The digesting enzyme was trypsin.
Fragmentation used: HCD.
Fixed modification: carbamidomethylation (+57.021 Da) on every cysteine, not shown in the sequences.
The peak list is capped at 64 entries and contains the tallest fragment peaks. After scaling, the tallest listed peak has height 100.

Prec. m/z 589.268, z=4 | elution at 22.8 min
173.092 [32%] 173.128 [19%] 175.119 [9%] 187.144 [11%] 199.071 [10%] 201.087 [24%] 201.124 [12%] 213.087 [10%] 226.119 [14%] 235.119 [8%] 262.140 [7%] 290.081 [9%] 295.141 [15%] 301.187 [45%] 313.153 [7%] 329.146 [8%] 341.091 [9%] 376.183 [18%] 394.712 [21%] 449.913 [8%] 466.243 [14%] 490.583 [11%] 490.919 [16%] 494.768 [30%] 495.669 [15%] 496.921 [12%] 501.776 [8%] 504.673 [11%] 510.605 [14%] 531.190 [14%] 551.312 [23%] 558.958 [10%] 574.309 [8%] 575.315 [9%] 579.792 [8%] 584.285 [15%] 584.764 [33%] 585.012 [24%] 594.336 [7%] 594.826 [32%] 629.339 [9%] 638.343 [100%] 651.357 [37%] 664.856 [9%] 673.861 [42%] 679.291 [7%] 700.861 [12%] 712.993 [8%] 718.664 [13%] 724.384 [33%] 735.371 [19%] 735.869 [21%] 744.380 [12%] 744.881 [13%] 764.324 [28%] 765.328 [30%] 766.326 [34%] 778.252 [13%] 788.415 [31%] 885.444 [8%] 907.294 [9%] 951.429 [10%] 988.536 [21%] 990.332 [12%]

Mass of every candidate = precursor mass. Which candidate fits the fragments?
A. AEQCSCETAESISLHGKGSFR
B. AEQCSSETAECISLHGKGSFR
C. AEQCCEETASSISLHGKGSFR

It's C: AEQCCEETASSISLHGKGSFR. Series b and y, matched ions: 13 for A, 12 for B and 18 for C.

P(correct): 99%
Peak annotations: a2 (173.09); int(SI-CO) (173.13); y1 (175.12); b2 (201.09); int(SI) (201.12); int(CE) (290.08); b3 (329.15); y7^2 (394.71); y4 (466.24); y9^2 (494.77); y10^2 (551.31); parent-H2O^4 (584.76); parent-NH3^4 (585.01); y5 (594.34); y11^2 (594.83); y12-H2O^2 (629.34); y12^2 (638.34); y6 (651.36); y13-H2O^2 (664.86); y13^2 (673.86); y19^3 (718.66); y14^2 (724.38); b6 (778.25); y7 (788.42); b7 (907.29); y9 (988.54); b8-H2O (990.33)